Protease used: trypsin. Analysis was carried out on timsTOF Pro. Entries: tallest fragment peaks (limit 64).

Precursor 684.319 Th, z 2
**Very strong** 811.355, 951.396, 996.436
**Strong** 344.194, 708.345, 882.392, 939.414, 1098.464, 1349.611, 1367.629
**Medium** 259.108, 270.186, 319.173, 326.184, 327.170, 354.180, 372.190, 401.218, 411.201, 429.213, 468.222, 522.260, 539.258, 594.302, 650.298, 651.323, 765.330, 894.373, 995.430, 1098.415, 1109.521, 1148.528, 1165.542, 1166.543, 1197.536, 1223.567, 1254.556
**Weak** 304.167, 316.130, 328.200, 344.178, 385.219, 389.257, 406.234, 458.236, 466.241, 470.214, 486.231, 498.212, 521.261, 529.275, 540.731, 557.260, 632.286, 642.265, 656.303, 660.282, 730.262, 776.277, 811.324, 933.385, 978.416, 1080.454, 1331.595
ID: IGVFGEDEDTTGK (confidence 99%)
Modifications: none
Molecular formula: C58H90N14O24
Monoisotopic mass: 1366.6252 Da
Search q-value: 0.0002
Neutral mass: 1366.623 Da
Annotation: 406.234: y4+ | 521.261: y5+ | 650.298: y6+ | 765.330: y7+ | 894.373: y8+ | 951.396: y9+ | 1098.464: y10+ | 1197.536: y11+ | 1254.556: y12+ | 270.186: b3+ | 632.286: y6-H2O+ | 933.385: y9-H2O+ | 1080.454: y10-H2O+ | 540.731: y10-H2O++ | 304.167: int GVF